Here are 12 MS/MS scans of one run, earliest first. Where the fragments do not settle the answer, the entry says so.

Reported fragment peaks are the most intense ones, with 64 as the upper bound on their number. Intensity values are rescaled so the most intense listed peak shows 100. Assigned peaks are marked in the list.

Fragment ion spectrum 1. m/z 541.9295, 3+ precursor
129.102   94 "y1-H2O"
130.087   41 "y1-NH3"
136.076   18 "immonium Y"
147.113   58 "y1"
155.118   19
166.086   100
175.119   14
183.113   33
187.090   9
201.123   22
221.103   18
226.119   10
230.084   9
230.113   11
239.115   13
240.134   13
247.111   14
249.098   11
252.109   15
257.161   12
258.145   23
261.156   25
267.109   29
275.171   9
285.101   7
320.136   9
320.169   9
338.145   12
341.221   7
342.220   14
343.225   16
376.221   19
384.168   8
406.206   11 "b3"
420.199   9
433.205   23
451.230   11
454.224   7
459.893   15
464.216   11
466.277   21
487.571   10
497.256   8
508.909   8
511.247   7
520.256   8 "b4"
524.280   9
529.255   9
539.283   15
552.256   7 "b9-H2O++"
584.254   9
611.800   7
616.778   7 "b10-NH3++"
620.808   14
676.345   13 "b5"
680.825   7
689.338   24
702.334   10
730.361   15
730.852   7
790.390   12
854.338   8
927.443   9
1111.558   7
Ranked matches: {"KYNNRC[+57.0215]LDGQPMK": "45%"}
Observed mass: 1622.767 Da

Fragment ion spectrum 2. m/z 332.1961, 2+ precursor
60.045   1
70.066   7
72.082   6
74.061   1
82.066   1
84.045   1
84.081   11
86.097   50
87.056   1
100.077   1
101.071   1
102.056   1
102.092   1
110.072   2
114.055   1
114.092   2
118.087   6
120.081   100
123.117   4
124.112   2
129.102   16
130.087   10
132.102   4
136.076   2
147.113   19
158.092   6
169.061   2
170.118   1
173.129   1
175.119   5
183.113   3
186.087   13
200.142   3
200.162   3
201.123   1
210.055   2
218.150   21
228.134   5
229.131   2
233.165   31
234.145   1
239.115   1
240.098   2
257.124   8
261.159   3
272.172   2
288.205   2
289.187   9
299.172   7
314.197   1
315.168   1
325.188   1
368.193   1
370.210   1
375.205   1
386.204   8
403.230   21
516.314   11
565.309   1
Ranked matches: none found
Observed mass: 662.378 Da

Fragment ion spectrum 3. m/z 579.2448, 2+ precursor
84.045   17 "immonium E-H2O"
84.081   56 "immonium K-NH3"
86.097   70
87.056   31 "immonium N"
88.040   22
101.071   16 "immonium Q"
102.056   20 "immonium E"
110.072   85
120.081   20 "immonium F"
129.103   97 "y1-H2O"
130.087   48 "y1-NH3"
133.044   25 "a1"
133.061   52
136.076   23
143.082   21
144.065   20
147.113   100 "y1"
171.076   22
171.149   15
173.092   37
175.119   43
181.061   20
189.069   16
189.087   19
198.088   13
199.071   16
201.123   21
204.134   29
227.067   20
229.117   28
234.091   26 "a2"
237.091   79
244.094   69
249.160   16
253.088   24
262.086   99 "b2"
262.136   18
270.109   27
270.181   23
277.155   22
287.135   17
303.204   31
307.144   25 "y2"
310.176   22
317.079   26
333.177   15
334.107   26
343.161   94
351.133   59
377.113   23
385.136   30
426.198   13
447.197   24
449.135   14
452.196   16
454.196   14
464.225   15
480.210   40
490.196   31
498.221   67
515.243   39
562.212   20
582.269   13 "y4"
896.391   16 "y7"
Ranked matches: {"C[+57.0215]TANEFQC[+57.0215]K": "40%"}
Observed mass: 1156.475 Da

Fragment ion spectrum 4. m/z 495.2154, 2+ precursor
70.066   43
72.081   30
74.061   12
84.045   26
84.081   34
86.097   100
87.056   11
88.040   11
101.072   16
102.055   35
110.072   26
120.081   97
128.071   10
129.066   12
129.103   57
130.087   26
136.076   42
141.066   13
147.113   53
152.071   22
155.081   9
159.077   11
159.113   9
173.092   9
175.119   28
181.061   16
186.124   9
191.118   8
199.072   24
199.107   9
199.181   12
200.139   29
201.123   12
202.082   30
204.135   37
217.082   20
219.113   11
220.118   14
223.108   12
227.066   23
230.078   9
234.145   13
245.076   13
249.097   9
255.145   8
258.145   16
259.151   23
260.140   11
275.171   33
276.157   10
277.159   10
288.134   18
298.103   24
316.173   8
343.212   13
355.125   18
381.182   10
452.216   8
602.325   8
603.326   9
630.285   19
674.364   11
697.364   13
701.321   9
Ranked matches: no peptide assigned
Observed mass: 988.416 Da

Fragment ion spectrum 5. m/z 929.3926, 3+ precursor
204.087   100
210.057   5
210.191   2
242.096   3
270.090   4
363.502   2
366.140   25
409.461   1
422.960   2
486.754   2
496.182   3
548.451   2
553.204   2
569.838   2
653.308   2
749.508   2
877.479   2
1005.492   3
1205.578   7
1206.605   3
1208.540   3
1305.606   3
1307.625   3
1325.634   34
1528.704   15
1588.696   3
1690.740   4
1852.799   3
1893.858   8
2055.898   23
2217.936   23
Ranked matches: no peptide assigned
Observed mass: 2785.156 Da

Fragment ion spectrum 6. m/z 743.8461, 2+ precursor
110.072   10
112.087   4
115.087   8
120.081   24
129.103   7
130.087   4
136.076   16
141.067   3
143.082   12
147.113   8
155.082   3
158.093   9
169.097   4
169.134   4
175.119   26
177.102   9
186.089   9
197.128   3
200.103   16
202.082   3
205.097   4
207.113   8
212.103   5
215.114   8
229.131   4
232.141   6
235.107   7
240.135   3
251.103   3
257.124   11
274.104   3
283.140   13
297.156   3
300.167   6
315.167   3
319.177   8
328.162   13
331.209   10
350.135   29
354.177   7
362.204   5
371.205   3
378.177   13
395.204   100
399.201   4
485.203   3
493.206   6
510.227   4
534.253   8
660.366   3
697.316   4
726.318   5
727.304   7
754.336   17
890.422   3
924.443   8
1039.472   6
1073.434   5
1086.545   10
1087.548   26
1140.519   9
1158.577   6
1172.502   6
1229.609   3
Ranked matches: no confident match
Observed mass: 1485.678 Da
Seems to contain ions of: GGAAAAPVDDTIDVGR, charge 2, m/z 742.87; its peaks: y1 175.119 | b3 186.089 | y2 232.141 | b4 257.124 | b5 328.162 | y3 331.209 | b6 399.201 | y6 660.366 | y8 890.422 | y10 1086.545

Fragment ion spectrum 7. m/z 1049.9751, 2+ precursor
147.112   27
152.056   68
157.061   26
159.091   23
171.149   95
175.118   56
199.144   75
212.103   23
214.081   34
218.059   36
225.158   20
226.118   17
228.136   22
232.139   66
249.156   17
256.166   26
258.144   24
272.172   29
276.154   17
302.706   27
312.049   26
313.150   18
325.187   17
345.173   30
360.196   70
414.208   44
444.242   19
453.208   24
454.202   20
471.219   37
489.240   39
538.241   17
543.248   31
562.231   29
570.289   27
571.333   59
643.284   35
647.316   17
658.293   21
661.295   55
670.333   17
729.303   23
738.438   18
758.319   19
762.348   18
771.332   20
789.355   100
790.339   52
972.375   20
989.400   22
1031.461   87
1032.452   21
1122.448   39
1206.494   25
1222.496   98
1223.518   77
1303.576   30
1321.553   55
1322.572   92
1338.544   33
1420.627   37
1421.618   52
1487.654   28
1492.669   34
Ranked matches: unidentified
Observed mass: 2097.936 Da

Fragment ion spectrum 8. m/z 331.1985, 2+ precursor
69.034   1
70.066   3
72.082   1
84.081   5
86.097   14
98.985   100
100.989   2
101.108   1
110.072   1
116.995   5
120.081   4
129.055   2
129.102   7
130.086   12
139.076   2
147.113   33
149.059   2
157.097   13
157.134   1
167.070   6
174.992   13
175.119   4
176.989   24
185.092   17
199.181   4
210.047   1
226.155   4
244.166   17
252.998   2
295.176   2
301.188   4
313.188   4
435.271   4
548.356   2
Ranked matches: unknown
Observed mass: 660.382 Da

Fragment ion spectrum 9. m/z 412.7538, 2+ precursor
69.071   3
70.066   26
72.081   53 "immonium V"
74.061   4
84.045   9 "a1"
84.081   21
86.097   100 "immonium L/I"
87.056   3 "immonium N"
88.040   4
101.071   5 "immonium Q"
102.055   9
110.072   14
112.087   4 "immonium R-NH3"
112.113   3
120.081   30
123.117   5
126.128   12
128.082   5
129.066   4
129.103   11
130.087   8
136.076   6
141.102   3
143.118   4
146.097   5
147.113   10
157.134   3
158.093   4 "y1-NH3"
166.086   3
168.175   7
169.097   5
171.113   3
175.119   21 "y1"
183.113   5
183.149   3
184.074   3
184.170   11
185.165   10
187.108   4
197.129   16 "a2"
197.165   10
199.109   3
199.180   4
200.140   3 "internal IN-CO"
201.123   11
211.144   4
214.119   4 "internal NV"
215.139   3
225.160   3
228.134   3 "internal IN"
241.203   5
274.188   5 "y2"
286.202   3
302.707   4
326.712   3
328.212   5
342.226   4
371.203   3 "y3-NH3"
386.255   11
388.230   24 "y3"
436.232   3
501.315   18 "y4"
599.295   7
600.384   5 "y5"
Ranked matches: {"[-17.0265]-QIVINVR": "85%"}
Backbone bonds with an ion: 5 of 6; Protein match: V-type proton ATPase subunit S1 (vha-19, Q9TYW1); Location: 444-450; Protein's organism: Caenorhabditis elegans; Observed mass: 823.493 Da

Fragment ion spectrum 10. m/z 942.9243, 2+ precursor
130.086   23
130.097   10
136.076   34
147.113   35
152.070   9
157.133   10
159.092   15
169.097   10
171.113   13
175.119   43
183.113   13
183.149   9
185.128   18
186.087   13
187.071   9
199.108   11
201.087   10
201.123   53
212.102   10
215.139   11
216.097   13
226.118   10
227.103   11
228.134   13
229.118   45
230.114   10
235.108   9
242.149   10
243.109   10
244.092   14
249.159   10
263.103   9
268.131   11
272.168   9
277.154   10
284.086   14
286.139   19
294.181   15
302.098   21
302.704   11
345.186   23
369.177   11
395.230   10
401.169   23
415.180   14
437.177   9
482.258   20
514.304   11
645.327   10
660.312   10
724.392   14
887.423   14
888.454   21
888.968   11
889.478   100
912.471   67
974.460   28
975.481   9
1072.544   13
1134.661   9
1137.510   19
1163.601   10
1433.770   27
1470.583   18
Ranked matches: unassigned
Observed mass: 1883.834 Da

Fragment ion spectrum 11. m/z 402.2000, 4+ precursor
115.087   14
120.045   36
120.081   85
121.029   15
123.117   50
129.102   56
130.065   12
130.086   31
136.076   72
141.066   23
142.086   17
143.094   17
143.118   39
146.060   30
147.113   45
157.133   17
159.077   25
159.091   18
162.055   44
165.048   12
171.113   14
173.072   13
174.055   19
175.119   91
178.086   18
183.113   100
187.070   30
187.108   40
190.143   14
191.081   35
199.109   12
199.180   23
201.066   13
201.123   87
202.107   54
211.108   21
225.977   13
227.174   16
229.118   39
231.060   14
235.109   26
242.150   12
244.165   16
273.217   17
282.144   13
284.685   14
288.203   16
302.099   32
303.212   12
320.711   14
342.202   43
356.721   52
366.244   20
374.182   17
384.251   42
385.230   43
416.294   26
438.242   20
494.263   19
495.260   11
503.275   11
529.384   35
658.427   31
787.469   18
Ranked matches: unknown
Observed mass: 1604.771 Da

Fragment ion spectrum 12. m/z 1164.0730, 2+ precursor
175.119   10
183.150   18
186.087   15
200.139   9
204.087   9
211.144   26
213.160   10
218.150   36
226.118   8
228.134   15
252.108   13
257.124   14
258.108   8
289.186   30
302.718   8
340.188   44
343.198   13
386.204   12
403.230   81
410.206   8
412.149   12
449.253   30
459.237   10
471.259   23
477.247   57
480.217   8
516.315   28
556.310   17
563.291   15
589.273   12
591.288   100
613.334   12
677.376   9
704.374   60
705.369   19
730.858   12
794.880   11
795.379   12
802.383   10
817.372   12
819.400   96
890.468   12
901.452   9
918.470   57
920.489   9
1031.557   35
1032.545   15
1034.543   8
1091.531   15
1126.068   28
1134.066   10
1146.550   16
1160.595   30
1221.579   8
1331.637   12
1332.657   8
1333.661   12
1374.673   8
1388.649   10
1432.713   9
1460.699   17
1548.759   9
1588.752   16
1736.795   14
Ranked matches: no reliable match
Observed mass: 2326.131 Da

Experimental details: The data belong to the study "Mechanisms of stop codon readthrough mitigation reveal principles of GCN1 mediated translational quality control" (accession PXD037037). The study's record names Caenorhabditis elegans and Homo sapiens. Proteins were subjected to digestion with trypsin. Mass spectrometer Q Exactive HF, fragmentation HCD.